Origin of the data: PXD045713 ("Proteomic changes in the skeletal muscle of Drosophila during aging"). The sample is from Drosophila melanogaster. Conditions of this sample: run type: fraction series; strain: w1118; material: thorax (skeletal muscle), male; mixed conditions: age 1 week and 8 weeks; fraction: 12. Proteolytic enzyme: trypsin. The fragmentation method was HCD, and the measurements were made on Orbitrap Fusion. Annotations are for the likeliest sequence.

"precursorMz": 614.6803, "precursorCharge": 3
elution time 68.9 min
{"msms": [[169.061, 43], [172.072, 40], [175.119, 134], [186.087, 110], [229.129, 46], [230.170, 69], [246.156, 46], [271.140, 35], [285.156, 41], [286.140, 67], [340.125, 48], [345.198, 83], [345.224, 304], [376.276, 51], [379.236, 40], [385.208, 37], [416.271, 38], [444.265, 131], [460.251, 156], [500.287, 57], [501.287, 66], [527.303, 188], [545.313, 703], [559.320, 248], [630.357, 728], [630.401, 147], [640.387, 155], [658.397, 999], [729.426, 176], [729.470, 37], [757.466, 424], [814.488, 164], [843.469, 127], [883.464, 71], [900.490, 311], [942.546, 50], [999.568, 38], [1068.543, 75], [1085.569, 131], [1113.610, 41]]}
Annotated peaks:
| m/z | ion |
|---|---|
| 175.119 | y1 |
| 246.156 | y2 |
| 345.224 | y3 |
| 460.251 | y4 |
| 559.320 | y5 |
| 630.357 | y6 |
| 729.426 | y7 |
| 843.469 | y8 |
| 900.490 | y9 |
| 1085.569 | y11 |
| 345.198 | b1 |
| 444.265 | b2 |
| 545.313 | b3 |
| 658.397 | b4 |
| 757.466 | b5 |
| 814.488 | b6 |
| 942.546 | b7 |
| 999.568 | b8 |
| 1113.610 | b9 |
| 229.129 | y2-17 |
| 883.464 | y9-17 |
| 1068.543 | y11-17 |
| 527.303 | b3-18 |
| 640.387 | b4-18 |
| 416.271 | a2 |
| 630.401 | a4 |
| 729.470 | a5 |
| 172.072 | GN internal |
| 186.087 | GQ internal |
| 271.140 | GNV internal |
| 285.156 | VGQ internal |
| 286.140 | AVD internal |
| 385.208 | VAVD internal |
| 230.170 | tag ion |
Peptide call: [TMT6plex]-DVTIVGQGNVAVDVAR [99%]
Modified residues: a TMT 6/10/11-plex tag on the N-terminus; Calculated mass: 1841.0210 Da; Mass error: -1.0 ppm; Explained intensity: 95%; Cleavages seen: 15 of 15; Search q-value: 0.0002; Protein's organism: Drosophila melanogaster; Precursor neutral mass: 1841.019 Da